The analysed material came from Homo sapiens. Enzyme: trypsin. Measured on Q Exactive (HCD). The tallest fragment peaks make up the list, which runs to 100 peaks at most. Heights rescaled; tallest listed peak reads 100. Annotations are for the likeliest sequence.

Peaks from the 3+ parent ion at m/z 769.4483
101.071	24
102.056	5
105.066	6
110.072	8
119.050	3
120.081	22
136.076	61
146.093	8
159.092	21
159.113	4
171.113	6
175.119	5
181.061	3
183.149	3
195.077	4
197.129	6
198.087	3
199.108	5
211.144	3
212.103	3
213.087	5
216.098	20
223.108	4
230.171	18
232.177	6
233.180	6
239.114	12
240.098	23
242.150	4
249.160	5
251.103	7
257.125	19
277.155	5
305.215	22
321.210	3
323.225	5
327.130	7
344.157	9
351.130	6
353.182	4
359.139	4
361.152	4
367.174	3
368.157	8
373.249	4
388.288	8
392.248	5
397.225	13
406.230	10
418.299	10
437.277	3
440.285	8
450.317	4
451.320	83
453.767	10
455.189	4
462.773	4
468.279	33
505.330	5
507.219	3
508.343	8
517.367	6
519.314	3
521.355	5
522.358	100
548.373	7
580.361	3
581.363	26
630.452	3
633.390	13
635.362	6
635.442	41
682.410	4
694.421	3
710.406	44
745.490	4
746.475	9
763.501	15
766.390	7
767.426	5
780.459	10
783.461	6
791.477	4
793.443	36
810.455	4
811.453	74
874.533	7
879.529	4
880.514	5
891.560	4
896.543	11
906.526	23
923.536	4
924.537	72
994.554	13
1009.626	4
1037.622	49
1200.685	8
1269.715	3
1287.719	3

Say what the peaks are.
imm. Q (101.071); imm. E (102.056); imm. Y (136.076); internal SQ-H2O (198.087); internal SQ (216.098); internal YS-CO (223.108); internal QL (242.150); internal LY-CO (249.160); internal YS (251.103); internal QQ (257.125); internal LY (277.155); cleaved tag (305.215); internal SQQ (344.157); a1 (440.285); y1 (451.320); b1 (468.279); y2-NH3 (505.330); internal YSQQ (507.219); y2 (522.358); b2 (581.363); y8(2+) (635.362); y3 (635.442); a3 (682.410); b3 (710.406); y4-H2O (745.490); y4-NH3 (746.475); y4 (763.501); a4 (783.461); b4-H2O (793.443); b4 (811.453); y5-NH3 (874.533); y5 (891.560); a5 (896.543); b5-H2O (906.526); b5 (924.537); a6 (1009.626); b6 (1037.622); b7 (1200.685); y8 (1269.715); b8 (1287.719)

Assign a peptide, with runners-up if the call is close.
[TMTpro]-YLETLLYSQQQLAK[TMTpro]
Confidence in the match: 99%
Other possibilities: none